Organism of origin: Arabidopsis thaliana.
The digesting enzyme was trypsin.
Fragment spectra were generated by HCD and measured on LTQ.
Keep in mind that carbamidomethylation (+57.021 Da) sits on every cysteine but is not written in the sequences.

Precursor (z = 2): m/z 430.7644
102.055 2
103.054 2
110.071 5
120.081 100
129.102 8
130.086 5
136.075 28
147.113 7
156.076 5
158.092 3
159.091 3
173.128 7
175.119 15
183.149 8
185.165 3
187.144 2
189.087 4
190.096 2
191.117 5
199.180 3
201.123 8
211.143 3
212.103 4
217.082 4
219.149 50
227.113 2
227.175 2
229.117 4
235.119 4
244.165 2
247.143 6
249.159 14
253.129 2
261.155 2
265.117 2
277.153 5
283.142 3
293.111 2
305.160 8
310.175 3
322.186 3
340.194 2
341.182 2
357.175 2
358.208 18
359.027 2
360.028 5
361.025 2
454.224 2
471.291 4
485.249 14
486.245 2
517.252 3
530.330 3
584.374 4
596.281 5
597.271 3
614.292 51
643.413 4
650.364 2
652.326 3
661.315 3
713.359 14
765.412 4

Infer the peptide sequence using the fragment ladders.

Converting the precursor at m/z 430.7644 (2+) to neutral mass gives 859.514 Da.

y series, read from the C-terminus, beginning at water plus a proton (19.018):
y1 147.113: +128.095 = K
y2 261.155: +114.042 = N
y3 358.208: +97.053 = P
y4 471.291: +113.083 = L/I
y5 584.374: +113.083 = L/I
Final y -> MH+: 276.15 = maybe L/I + Y; order not shown

Combined: {276.15}LLPNK. These steps give only the mass of each gap. I and L are not distinguished.

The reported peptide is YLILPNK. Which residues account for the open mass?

276.15: YL, 276.147 by calculation
Its calculated mass is 859.517 Da, and the precursor gives 859.514.

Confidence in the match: firm
Assigned peaks:
147.113,y1 +K
261.155,y2 +N
358.208,y3 +P
471.291,y4 +L
584.374,y5 +I
277.153,b2 +YL
129.102,y1-H2O
130.086,y1-NH3
340.194,y3-H2O
341.182,y3-NH3
249.159,a2
136.075,imm Y